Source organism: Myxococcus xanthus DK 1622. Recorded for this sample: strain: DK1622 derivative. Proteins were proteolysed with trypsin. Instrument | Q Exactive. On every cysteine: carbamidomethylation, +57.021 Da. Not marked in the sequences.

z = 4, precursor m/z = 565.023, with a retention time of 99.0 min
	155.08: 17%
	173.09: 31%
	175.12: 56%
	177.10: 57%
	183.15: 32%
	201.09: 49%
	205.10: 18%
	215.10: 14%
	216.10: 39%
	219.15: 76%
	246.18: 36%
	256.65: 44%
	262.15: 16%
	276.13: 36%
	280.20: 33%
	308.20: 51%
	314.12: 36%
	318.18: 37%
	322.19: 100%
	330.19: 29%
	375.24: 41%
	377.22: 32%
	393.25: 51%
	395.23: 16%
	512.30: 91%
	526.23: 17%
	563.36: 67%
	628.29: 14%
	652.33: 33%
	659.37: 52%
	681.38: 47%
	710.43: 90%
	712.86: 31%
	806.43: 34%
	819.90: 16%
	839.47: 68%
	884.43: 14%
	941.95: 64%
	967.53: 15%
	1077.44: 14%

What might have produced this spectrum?
* AGFVDEVDRFDAEFFHISR	0.99

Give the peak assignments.
* 512.30 = y(4)
* 941.95 = y(15) 2+
* 175.12 = y(1)
* 659.37 = y(5)
* 256.65 = y(4) 2+
* 375.24 = y(3)
* 276.13 = b(3)
* 806.43 = y(6)
* 712.86 = y(11) 2+
* 330.19 = y(5) 2+
* 262.15 = y(2)
* 819.90 = y(13) 2+
* 884.43 = y(14) 2+
* 628.29 = b(16) 3+
Probably mixed in: EAMPPLSQEFGLFVK, charge 3, m/z 564.96; its peaks: b(2) 201.09, y(2) 246.18, b(5) 526.23, y(5) 563.36, y(6) 710.43, y(7) 839.47, y(8) 967.53